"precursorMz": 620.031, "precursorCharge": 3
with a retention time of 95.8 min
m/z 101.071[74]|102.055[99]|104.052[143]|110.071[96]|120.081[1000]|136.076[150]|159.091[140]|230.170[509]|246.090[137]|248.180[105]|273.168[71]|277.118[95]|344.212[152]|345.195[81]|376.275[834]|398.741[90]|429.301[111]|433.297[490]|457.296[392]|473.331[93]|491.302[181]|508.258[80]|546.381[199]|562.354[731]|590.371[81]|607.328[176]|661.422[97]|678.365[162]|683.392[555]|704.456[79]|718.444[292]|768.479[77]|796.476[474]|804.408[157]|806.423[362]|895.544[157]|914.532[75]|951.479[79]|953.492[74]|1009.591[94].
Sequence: (+229.16)-NIPELVNMGVWK(+229.16)
Certainty: probable, 90%
Competing matches: none in contention
Modifications: a TMT 6/10/11-plex tag on the N-terminus and a TMT 6/10/11-plex tag on K12
Theoretical neutral mass: 1857.0588 Da
Backbone bonds with an ion: 10 of 11
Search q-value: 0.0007
Protein's organism: Bos taurus
Neutral mass: 1857.071 Da
Peptide ends: one end was not made by the enzyme
Residues the ladder does not order: P3-E4
Ion assignments:
  102.055 Imm-E
  104.052 Imm-M
  159.091 Imm-W
  230.170 whole tag
  246.090 int. NM
  273.168 y2-NH3 2+
  344.212 b1
  376.275 y1
  429.301 a2
  457.296 b2
  562.354 y2
  661.422 y3
  683.392 b4
  718.444 y4
  768.479 a5
  796.476 b5
  895.544 b6
  1009.591 b7

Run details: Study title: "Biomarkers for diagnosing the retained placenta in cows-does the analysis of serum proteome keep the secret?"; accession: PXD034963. The material is from Bos taurus. Sample details: material: serum; time: 12-24 h after calving; mixed groups: retained placenta and physiologic puerperium samples plus pooled internal standard. Proteins were subjected to digestion with trypsin. Note that the instrument was Q Exactive.